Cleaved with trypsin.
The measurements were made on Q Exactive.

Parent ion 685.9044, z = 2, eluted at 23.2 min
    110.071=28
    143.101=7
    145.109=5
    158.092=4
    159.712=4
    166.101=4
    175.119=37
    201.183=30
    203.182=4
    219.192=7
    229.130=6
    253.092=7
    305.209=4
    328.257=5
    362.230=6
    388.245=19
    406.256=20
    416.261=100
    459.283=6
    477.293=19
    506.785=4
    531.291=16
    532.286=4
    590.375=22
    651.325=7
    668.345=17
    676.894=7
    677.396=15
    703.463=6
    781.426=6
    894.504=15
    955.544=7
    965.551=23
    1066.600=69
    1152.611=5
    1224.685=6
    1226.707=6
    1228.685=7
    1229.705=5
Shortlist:
- (+304.21)-TALIHDGLAR, confident
Formula: C53[13C]7H103N18[15N]O17
Bonds covered: 8 of 9
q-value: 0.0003
Neutral mass: 1369.794 Da
Residues the ladder does not order: L8-A9
Fragment ions:
ion	m/z
y4	416.261
y1	175.119
H immonium	110.071
y9	965.551
b3	590.375
b1	406.256
b2	477.293
y6	668.345
y5	531.291
precursor-NH3^2	677.396
y8	894.504
b6	955.544
HD internal	253.092
precursor-H2O^2	676.894
y6-NH3	651.325
y2-NH3	229.130
b4	703.463
y7	781.426
b2-H2O	459.283
b7^2	506.785
intact tag	305.209
y1-NH3	158.092